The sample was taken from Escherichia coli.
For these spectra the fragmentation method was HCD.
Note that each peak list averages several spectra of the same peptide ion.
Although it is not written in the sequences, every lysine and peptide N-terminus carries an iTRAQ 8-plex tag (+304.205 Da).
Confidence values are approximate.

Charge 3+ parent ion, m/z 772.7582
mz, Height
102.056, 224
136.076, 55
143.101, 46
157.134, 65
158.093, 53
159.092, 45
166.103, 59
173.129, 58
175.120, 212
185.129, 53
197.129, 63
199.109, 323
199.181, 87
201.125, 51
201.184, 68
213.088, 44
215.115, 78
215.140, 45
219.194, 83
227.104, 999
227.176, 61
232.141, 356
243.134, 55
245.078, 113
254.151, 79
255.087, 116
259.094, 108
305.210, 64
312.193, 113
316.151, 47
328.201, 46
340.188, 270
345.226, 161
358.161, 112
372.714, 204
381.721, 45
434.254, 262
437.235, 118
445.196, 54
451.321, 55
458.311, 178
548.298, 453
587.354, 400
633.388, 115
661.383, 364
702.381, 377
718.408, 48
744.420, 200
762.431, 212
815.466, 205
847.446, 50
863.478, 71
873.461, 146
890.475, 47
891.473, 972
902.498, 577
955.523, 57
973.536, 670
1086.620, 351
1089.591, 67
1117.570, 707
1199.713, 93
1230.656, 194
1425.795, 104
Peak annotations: [(227.10, "int EP"), (891.47, "b5"), (1117.57, "b7"), (973.54, "y9"), (902.50, "y8"), (548.30, "b2"), (587.35, "y5"), (702.38, "y6"), (661.38, "b3"), (232.14, "y2"), (1086.62, "y10"), (199.11, "int EP-CO"), (340.19, "int PEI"), (434.25, "b1"), (102.06, "immonium E"), (175.12, "y1"), (762.43, "b4"), (815.47, "y7"), (744.42, "b4-H2O"), (1230.66, "b8"), (458.31, "y4"), (345.23, "y3"), (873.46, "b5-H2O"), (633.39, "a3"), (245.08, "int DE"), (358.16, "int LDE"), (1425.80, "y13"), (1199.71, "y11"), (199.18, "int IL-CO"), (215.12, "y2-NH3"), (863.48, "a5"), (1089.59, "a7"), (157.13, "int LA-CO"), (305.21, "intact tag"), (197.13, "int IT-H2O"), (227.18, "int IL"), (173.13, "int SL-CO"), (955.52, "y9-H2O"), (243.13, "int EI"), (445.20, "int SLDE"), (185.13, "int LA"), (158.09, "y1-NH3"), (201.13, "int SL"), (316.15, "int SLD"), (328.20, "y3-NH3"), (215.14, "int IT")]
Call: ENITEPEILASLDELIGR (99%)
Share of listed intensity explained: 88% | Order taken from the database: P6-E7